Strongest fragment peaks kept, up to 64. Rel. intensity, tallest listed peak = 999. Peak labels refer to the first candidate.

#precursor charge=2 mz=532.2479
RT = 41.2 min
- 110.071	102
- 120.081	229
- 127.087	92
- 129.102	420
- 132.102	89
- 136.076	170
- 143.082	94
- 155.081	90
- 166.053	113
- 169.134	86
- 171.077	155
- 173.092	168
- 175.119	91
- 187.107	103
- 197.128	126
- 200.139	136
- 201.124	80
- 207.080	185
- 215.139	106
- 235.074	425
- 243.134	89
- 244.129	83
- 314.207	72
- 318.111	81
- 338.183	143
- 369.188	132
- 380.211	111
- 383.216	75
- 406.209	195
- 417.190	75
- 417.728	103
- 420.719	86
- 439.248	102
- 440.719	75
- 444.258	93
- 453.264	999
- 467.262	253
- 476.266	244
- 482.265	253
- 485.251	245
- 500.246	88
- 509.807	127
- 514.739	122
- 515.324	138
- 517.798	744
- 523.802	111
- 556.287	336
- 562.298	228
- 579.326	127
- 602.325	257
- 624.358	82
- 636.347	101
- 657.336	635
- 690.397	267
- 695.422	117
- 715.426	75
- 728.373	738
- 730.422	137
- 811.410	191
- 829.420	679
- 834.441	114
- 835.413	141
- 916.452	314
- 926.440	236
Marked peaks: {"175.119": "y1 +R", "338.183": "y2 +Y", "485.251": "y3 +F", "556.287": "y4 +A", "657.336": "y5 +T", "728.373": "y6 +A", "829.420": "y7 +T", "916.452": "y8 +S", "235.074": "b2 +M(+15.99)S", "811.410": "y7-H2O", "406.209": "y7-H2O++", "171.077": "b2-CH4SO", "318.111": "b3-H2O", "207.080": "a2", "500.246": "precursor-CH4SO++", "244.129": "ATA internal", "120.081": "immonium F", "136.076": "immonium Y"}
Proposed peptide: M(+15.99)STATAFYR [high, 99%]
Modified residues: oxidation on M1 | Molecular formula: C46H70N12O15S | Monoisotopic mass: 1062.4804 Da | Matched intensity: 39% | Cleavages seen: 8 of 8 | From protein: Microsomal glutathione S-transferase 1 (MGST1, P10620) | Protein's organism: Homo sapiens | Stretches of unproven order: none

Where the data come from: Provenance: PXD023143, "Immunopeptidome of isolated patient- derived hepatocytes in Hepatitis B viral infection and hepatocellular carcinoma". The material is from Homo sapiens. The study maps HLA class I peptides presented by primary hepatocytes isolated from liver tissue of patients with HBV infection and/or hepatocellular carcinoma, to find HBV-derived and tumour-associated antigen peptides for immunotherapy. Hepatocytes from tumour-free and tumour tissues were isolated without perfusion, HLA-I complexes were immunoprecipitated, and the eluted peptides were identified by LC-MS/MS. Experimental condition: extract: HLA-I bound peptides (immunoprecipitation). Peptides analyzed as is, no protease digest. Measured on Orbitrap Fusion Lumos (HCD).